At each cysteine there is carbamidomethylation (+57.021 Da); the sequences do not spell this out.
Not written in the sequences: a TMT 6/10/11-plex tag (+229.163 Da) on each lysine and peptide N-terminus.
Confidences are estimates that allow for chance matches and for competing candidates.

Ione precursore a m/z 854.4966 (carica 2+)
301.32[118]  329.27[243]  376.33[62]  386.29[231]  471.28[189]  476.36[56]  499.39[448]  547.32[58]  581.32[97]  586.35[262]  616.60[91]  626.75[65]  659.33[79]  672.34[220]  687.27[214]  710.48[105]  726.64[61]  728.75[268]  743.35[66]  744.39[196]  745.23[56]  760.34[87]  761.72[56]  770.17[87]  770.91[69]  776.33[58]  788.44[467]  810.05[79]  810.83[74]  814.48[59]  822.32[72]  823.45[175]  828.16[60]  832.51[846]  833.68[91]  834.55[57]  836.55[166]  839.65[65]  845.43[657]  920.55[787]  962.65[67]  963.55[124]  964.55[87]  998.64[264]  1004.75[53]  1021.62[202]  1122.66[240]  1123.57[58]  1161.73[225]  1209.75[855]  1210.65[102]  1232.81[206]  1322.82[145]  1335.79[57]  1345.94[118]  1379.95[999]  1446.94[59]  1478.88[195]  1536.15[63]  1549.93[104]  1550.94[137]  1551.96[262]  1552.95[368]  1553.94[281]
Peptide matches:
* VGLSTTPLYALTSR (prob. 99%)
Mods: only the fixed ones | Elemental formula: C74[13C]4H131N18[15N]O23 | Mass error: +1.0 ppm | Taxon: Paratrimastix pyriformis | Residues the ladder does not order: S13-R14
Matched peaks:
- 1379.95: y13
- 1209.75: y11
- 920.55: y8
- 845.43: precursor-H2O++
- 788.44: b6
- 499.39: b3
- 998.64: b8
- 586.35: b4
- 329.27: b1
- 1122.66: y10
- 386.29: b2
- 1161.73: b9
- 1232.81: b10
- 1021.62: y9
- 471.28: a3
- 823.45: y7
- 1322.82: y12
- 301.32: a1
- 1345.94: b11
- 710.48: y6
- 1210.65: y11 iso1
- 659.33: a5
- 1446.94: b12
- 1123.57: y10 iso1
- 547.32: y5
- 476.36: y4

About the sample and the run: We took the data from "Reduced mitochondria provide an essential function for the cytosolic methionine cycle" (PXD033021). Source organism: Paratrimastix pyriformis. Recorded for this sample: material: cells; tmt channels: differential centrifugation subcellular fractions (LOPIT). Protease for the digest: trypsin. Acquired on Orbitrap Fusion with CID. Expect fragment mass errors of up to 0.5 m/z.